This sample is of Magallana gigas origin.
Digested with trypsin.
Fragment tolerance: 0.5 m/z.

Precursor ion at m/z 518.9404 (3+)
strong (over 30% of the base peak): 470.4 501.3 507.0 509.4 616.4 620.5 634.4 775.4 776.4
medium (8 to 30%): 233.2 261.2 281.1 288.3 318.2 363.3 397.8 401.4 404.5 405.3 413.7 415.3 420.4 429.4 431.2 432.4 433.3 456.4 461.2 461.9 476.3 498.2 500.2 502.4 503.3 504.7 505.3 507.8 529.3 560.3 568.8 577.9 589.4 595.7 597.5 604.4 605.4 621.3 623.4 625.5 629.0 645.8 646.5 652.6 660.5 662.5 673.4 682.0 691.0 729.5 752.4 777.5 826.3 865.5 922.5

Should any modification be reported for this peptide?
Modified: yes (carbamidomethylation on C4).

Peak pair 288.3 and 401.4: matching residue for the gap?
A gap of 113.1 fits leucine or isoleucine (L/I), residue mass 113.1.

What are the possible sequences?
{"EHGC[+57.0215]LTQLSQLLR": "99%"}

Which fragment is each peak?
288.3 y2 | 401.4 y3 | 529.3 y4 | 616.4 y5 | 729.5 y6 | 429.4 y7^2+ | 826.3 b7 | 413.7 b7^2+ | 470.4 b8^2+ | 577.9 b10^2+ | 634.4 b11^2+ | 691.0 b12^2+